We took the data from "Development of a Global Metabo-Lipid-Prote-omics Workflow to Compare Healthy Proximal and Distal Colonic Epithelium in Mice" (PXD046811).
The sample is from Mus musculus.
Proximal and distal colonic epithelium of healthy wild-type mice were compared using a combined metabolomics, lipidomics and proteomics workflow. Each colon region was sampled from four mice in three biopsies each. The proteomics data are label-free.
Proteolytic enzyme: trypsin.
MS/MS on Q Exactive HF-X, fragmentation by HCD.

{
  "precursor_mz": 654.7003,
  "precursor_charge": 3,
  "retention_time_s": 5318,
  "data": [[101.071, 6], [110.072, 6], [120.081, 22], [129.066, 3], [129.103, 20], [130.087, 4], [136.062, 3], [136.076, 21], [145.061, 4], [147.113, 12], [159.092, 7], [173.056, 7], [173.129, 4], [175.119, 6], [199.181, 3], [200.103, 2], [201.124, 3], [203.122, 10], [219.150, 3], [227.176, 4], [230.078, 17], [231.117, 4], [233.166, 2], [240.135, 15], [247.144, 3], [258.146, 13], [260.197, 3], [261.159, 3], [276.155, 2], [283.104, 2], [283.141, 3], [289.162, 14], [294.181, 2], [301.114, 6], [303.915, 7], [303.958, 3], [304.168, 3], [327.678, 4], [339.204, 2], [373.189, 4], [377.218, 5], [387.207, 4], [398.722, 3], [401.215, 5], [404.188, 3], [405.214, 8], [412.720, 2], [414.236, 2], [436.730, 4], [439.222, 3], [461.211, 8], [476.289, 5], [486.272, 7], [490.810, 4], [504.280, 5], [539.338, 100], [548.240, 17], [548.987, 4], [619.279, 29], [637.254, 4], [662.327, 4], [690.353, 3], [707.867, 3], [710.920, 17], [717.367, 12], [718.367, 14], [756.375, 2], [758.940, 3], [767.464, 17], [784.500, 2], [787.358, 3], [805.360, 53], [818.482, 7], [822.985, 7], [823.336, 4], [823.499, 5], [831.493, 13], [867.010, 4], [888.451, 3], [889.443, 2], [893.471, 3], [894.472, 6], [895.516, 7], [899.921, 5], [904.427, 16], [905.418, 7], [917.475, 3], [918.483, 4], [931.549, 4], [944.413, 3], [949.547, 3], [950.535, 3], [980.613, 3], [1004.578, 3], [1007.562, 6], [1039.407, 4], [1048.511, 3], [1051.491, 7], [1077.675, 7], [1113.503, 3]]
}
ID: DGGAQLLFRPLLNKYEK
Posterior probability: 99%
Other candidates: none in contention
Modifications: none | Formula: C90H144N24O25 | Error: +2.9 ppm | Matched intensity: 28% | Bonds covered: 9 of 16 | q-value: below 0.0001 | Observed mass: 1961.079 Da | Order not shown by the fragments: D1-G2, L7-R9, P10-K14
Peak assignments: imm(F) = 120.081, imm(Y) = 136.076, y1-18 = 129.103, b3 = 230.078, y12^2 = 767.464, y11^2 = 710.920, y2-18 = 258.146, y13^2 = 831.493, y1 = 147.113, b2 = 173.056, y15^2 = 895.516, y13-17^2 = 822.985, imm(Q) = 101.071, b4 = 301.114, y1-17 = 130.087, y14^2 = 867.010, a2 = 145.061, y3 = 439.222, y8 = 1004.578, y12-17^2 = 758.940, b4-18 = 283.104, y2 = 276.155